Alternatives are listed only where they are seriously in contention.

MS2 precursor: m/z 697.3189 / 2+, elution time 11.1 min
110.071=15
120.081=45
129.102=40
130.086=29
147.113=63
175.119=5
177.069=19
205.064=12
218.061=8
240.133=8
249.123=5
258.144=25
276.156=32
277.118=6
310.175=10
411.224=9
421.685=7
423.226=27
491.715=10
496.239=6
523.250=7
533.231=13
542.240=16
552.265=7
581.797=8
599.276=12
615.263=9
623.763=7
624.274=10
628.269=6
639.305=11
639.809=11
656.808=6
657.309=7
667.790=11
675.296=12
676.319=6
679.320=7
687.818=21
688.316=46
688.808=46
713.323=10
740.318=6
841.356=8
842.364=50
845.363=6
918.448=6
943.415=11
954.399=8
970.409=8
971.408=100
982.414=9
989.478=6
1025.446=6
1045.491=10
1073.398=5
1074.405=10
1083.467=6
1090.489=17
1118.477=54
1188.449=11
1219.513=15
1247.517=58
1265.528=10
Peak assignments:
- 120.081: imm(F)
- 129.102: y(1)-H2O
- 130.086: y(1)-NH3
- 147.113: y(1)
- 249.123: EF-CO internal
- 258.144: y(2)-H2O
- 276.156: y(2)
- 277.118: EF internal
- 421.685: b(7)²⁺
- 423.226: y(3)
- 552.265: y(4)
- 599.276: b(5)
- 615.263: b(10)-H2O²⁺
- 688.316: p-H2O²⁺
- 688.808: p-NH3²⁺
- 713.323: b(6)
- 842.364: b(7)
- 943.415: a(8)
- 971.408: b(8)
- 1025.446: y(8)
- 1090.489: a(9)
- 1118.477: b(9)
- 1247.517: b(10)
Putative peptide: [Delta:H(2)C(2)]-RGETENEEFEK
Conf.: unlikely

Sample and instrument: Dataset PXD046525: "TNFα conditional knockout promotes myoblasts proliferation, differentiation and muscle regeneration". This one is from Mus musculus. Sample conditions: material: primary myoblasts; genotype: floxed control (Tnf flox); time: 2 days differentiation; extract: nuclear protein fraction. The proteins had been digested by trypsin. Recorded with HCD fragmentation (instrument: Orbitrap Exploris 480).